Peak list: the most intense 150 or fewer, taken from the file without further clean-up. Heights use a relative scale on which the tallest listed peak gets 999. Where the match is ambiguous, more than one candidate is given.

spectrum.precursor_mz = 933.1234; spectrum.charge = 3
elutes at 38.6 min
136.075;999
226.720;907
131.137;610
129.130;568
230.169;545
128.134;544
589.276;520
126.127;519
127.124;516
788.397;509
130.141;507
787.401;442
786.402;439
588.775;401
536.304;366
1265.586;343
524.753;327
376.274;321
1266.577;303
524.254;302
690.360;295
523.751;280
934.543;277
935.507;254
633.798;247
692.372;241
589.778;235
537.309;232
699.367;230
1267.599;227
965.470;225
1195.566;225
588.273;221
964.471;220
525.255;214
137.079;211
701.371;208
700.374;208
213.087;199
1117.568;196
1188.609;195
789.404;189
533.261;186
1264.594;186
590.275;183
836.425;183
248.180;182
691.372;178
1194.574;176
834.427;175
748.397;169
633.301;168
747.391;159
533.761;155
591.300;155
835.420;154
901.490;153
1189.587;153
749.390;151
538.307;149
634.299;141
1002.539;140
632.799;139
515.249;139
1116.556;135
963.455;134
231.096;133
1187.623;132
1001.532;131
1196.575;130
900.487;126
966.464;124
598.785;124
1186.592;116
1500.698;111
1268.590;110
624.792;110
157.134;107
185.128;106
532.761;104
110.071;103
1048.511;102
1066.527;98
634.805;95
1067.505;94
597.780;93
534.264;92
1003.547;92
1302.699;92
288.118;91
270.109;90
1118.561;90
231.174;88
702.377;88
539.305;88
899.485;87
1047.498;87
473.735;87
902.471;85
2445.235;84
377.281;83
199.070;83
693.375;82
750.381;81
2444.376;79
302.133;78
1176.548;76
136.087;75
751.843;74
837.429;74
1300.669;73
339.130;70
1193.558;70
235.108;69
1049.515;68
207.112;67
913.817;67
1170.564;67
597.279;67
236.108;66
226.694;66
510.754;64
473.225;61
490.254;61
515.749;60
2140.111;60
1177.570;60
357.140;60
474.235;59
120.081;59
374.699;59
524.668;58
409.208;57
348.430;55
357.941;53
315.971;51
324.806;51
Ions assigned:
376.27: y1
536.30: y2
699.37: y3
786.40: y4
899.49: y5
1186.59: y8
490.25: b2
591.30: b3
690.36: b4
747.39: b5
834.43: b6
963.46: b7
1193.56: b9
1264.59: b10
270.11: internal ADT-18
288.12: internal ADT
302.13: internal TEA
136.08: Imm-Y
230.17: intact tag
126.13: reporter ion
127.12: reporter ion
128.13: reporter ion
129.13: reporter ion
130.14: reporter ion
131.14: reporter ion
137.08: Imm-Y+i
231.17: intact tag+i
377.28: y1+i
537.31: y2+i
538.31: y2+2i
539.31: y2+3i
691.37: b4+i
700.37: y3+i
787.40: y4+i
835.42: b6+i
ID: (tmt)-METVGSETEAYAIADTISYC(cam)K(tmt) - 99%
Precursor mass error: -4.3 ppm | Backbone bonds with an ion: 14 of 20 | Measured neutral mass: 2796.348 Da | Order not fixed by the main ion series: M1-E2, T8-E9, Y11-I13, A14-T16

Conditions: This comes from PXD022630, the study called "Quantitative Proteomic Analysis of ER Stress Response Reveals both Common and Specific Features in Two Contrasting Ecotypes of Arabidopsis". Sample from Arabidopsis thaliana. Proteins were digested with trypsin. Precursors were fragmented using HCD; instrument: Q Exactive.